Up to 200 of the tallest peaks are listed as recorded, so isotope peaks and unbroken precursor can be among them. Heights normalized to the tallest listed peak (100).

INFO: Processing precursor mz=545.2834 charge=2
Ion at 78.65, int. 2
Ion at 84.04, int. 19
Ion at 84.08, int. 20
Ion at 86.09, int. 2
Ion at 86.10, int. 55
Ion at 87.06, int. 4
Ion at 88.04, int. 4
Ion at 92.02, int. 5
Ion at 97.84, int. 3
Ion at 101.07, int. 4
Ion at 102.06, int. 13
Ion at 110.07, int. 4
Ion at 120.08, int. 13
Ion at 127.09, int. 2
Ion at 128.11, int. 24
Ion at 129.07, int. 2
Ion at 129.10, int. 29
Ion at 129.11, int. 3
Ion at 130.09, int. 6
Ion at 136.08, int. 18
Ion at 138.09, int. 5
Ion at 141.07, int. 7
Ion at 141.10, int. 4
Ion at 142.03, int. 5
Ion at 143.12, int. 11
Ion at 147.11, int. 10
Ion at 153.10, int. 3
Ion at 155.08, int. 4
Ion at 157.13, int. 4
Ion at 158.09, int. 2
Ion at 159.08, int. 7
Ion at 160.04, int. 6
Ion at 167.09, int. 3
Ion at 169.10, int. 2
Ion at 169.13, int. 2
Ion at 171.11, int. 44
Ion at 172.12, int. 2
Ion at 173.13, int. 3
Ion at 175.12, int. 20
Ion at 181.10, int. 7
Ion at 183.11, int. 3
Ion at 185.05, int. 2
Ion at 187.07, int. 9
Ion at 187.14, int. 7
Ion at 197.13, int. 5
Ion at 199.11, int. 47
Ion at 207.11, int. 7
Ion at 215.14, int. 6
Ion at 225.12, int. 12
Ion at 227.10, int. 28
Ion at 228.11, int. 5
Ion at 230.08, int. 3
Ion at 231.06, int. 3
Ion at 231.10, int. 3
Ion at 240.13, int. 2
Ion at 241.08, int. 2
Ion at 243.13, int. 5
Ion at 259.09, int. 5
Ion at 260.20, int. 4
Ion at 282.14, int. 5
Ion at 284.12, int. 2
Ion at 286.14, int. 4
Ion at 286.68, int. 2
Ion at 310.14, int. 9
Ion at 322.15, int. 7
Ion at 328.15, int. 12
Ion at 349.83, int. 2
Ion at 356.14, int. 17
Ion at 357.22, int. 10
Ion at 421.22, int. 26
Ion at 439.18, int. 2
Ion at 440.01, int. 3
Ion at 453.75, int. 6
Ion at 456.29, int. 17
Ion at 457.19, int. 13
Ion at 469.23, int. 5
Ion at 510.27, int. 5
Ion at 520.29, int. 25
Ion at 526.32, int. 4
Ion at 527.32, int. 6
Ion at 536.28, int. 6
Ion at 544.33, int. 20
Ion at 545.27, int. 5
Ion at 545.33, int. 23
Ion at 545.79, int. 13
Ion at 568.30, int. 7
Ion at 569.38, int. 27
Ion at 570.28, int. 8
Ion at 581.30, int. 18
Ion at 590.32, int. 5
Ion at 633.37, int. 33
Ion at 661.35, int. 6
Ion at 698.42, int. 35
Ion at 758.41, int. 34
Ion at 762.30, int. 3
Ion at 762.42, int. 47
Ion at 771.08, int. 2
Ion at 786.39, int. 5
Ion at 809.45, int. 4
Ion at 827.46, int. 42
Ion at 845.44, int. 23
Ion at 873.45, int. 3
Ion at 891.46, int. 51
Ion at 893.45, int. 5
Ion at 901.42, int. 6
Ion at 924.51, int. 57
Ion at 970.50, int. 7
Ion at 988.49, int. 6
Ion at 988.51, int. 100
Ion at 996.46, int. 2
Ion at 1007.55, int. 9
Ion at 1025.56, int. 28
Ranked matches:
1. TPEELVVM(ox)R 99%
Mods: oxidation on M8; Chemical formula: C46H80N12O16S; Calculated monoisotopic mass: 1088.5536 Da; Backbone bonds with an ion: 8 of 8; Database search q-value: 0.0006; Protein: Xaa-Pro aminopeptidase (SAMN05444388_103261, A0A1M5KY96); Neutral mass: 1088.552 Da
Ions assigned:
* 175.12 = y1
* 322.15 = y2
* 421.22 = y3
* 520.29 = y4
* 633.37 = y5
* 762.42 = y6
* 891.46 = y7
* 988.51 = y8
* 199.11 = b2
* 328.15 = b3
* 457.19 = b4
* 570.28 = b5
* 158.09 = y1-NH3
* 357.22 = y3-CH4SO
* 456.29 = y4-CH4SO
* 569.38 = y5-CH4SO
* 698.42 = y6-CH4SO
* 827.46 = y7-CH4SO
* 873.45 = y7-H2O
* 924.51 = y8-CH4SO
* 970.50 = y8-H2O
* 181.10 = b2-H2O
* 310.14 = b3-H2O
* 439.18 = b4-H2O
* 171.11 = a2
* 536.28 = p-H2O 2+
* 215.14 = internal EL-CO
* 225.12 = internal EL-H2O
* 227.10 = internal PE
* 231.10 = internal EE-CO
* 241.08 = internal EE-H2O
* 243.13 = internal EL
* 259.09 = internal EE
* 356.14 = internal PEE
* 469.23 = internal PEEL
* 568.30 = internal PEELV
* 84.04 = immonium E-H2O
* 86.10 = immonium L/I
* 102.06 = immonium E
* 172.12 = a2 isotope
* 228.11 = internal PE isotope

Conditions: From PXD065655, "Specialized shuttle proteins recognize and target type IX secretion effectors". Taxonomy: Flavobacterium johnsoniae. The sample: strain: CJ1827 (streptomycin-resistant derivative of ATCC 17061); material: cell lysate; medium: Casitone Yeast Extract (CYE); extract: anti-GFP co-immunoprecipitation after DSSO cross-linking. Protease used: trypsin. The spectra were recorded on Q Exactive Plus. Where isotope peaks gave a fragment's charge, it was converted to its singly charged m/z.